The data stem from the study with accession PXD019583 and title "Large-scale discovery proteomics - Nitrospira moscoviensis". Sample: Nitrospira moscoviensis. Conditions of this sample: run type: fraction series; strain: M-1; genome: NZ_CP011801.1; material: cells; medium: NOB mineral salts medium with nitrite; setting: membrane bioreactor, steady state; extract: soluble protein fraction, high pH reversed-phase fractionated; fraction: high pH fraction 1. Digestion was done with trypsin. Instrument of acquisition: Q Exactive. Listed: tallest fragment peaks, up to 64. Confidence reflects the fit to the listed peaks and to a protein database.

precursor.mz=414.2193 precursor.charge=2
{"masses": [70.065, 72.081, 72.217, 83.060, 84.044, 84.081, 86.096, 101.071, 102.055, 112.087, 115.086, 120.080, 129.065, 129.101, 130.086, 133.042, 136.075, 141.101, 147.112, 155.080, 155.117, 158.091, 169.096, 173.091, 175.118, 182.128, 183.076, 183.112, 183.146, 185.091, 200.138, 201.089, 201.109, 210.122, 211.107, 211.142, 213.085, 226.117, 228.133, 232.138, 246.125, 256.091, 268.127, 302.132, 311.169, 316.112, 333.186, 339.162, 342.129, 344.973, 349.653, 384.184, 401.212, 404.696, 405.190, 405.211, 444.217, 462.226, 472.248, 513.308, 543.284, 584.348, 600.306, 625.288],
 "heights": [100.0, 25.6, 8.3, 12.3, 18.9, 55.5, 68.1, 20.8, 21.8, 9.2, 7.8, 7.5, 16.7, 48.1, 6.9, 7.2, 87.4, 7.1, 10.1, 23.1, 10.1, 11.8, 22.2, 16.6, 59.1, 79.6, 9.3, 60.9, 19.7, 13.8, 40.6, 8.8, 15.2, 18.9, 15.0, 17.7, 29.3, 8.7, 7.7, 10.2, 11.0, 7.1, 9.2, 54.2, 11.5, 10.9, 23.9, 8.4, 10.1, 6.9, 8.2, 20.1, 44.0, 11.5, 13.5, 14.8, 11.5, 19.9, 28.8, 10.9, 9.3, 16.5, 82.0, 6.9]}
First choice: QVGAAPER, secure
Modified residues: none
Calculated monoisotopic mass: 826.4297 Da
Mass error: -6.8 ppm
Explained intensity: 38%
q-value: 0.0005
Species: Nitrospira moscoviensis
Neutral mass: 826.424 Da
Peaks accounted for: 70.065 immonium P; 600.306 y6; 175.118 y1; 401.212 y3; 200.138 a2; 472.248 y4; 72.081 immonium V; 102.055 immonium E; 101.071 a1; 384.184 y3-17; 84.044 immonium E-18; 210.122 b2-18; 211.107 b2-17; 405.211 p-18^2+; 158.091 y1-17; 543.284 y5; 268.127 b3-17; 112.087 immonium R-17; 339.162 b4-17; 228.133 b2